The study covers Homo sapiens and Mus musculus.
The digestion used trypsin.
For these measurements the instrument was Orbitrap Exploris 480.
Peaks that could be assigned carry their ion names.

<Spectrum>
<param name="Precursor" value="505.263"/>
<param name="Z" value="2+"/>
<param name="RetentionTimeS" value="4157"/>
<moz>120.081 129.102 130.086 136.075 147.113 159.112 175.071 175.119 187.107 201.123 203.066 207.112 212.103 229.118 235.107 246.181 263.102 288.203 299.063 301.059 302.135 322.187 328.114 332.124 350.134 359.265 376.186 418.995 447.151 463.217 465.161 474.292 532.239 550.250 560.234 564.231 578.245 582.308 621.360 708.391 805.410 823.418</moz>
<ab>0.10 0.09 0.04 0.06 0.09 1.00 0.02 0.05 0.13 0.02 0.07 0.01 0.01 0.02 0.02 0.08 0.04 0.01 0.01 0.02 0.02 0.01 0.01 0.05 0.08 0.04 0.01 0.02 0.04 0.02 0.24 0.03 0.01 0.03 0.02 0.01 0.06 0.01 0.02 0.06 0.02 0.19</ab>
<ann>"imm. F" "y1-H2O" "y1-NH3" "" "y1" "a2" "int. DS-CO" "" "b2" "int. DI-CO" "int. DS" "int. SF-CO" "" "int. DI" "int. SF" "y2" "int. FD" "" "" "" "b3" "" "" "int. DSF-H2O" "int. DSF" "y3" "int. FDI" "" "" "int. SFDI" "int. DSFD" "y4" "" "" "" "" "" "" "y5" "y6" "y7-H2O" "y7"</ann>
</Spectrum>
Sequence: SVDSFDIVK, 99%
PTMs: none
Chemical formula: C45H72N10O16
Monoisotopic mass: 1008.5128 Da
Share of listed intensity explained: 86%
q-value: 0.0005
Species: Homo sapiens
Neutral mass: 1008.511 Da
Peptide ends: one end was not made by the enzyme